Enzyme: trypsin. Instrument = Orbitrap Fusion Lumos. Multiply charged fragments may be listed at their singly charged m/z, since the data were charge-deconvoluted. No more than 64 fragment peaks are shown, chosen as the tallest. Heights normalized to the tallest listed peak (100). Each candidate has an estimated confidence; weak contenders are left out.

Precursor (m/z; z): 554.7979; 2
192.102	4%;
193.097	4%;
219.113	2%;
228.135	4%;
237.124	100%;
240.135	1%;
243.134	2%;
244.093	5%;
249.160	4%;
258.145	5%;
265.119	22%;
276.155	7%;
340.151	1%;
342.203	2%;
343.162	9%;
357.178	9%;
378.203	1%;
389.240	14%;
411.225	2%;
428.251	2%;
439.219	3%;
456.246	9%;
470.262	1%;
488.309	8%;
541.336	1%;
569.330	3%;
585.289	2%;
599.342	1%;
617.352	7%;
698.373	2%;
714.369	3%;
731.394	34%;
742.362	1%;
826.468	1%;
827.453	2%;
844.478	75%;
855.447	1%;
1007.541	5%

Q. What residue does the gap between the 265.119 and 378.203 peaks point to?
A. The observed gap, 113.084, agrees with the residue mass of leucine or isoleucine (L/I), 113.084.

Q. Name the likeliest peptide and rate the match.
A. TYLNEVLEK (0.99)

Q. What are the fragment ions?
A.
228.135: internal-LN
237.124: a2
243.134: internal-LE
244.093: internal-NE
258.145: y2-H2O
265.119: b2
276.155: y2
342.203: internal-EVL
343.162: internal-NEV
357.178: internal-LNE
378.203: b3
389.240: y3
456.246: internal-LNEV
488.309: y4
599.342: y5-H2O
617.352: y5
714.369: y6-NH3
731.394: y6
826.468: y7-H2O
827.453: y7-NH3
844.478: y7
1007.541: y8

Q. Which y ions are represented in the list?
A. y2, y3, y4, y5, y6, y7 and y8.

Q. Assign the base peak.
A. The ion a2 gives the peak at m/z 237.124; it corresponds to the first 2 residues (TY), charge 1+, minus CO.

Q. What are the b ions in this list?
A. b2 and b3.

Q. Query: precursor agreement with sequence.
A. Theoretical m/z 554.7979; mass error +0.1 ppm.